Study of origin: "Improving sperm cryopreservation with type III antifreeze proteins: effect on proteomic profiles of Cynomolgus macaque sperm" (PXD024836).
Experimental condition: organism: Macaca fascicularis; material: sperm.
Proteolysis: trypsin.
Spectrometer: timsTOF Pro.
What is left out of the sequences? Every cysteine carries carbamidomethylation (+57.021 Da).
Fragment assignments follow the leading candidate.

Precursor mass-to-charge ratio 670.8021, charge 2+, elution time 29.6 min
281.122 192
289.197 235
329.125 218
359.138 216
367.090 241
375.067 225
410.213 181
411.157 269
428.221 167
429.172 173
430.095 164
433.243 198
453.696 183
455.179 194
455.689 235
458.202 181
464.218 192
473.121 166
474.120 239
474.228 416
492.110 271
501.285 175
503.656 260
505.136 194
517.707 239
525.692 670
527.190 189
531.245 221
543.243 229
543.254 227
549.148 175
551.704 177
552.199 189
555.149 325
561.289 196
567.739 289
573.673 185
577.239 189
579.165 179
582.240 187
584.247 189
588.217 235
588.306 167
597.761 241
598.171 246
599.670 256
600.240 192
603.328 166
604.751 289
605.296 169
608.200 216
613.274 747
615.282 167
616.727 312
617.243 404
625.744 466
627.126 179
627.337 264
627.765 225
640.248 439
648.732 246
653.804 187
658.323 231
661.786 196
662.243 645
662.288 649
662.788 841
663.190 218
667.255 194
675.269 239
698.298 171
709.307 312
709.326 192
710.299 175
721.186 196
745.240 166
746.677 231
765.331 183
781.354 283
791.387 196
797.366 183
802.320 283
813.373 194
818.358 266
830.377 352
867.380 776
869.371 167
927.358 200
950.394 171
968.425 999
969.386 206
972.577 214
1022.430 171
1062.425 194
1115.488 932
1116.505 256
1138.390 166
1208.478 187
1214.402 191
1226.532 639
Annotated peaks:
b4: 474.228
b5-H2O: 543.254
y11-H2O 2+: 613.274
precursor-NH3 2+: 662.288
precursor-NH3 2+ M+1: 662.788
y6: 709.307
b8: 818.358
y8: 867.380
y9: 968.425
y10: 1115.488
Matches: {"PQFTSAGENFDK": "moderate"}
Precursor neutral mass: 1339.590 Da